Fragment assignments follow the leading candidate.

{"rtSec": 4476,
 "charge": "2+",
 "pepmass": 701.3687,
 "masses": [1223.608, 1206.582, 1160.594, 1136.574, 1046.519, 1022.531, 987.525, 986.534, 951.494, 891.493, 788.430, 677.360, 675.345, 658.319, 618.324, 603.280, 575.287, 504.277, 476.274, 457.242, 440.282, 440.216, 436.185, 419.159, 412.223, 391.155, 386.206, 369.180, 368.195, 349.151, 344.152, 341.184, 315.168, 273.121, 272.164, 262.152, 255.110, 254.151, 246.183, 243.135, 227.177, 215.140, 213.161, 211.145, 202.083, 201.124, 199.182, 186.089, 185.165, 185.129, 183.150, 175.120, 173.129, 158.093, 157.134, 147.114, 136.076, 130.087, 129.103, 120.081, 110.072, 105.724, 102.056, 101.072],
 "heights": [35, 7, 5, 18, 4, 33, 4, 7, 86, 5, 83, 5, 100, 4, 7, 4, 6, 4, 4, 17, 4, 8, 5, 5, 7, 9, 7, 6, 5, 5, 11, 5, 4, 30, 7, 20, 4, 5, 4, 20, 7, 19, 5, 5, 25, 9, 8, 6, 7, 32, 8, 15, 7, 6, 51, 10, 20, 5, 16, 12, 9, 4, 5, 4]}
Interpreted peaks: y1 +K 147.114, y4 +SIE 476.274, y9 1046.519, b2 +LE 243.135, y1-H2O 129.103, y1-NH3 130.087, y8-H2O++ 457.242, a2 215.140, Imm-E 102.056
ID: LEIDNLNNSIEK
Posterior probability: 90%
Precursor error: +5.8 ppm | Bond coverage: 4 of 11 | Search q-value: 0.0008 | Source protein: Peroxisomal membrane protein PEX14 (PEX14, A0A1D8PSW1) | Neutral mass: 1400.723 Da | Order not shown by the fragments: L1-E2, D4-N8, S9-E11

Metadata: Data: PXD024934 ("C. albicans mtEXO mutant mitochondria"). Organism of origin: Candida albicans. Recorded for this sample: material: isolated mitochondria; extract: FASP trypsin digest. Enzyme: trypsin. The spectra come from LTQ Orbitrap Elite, and fragmentation was by HCD.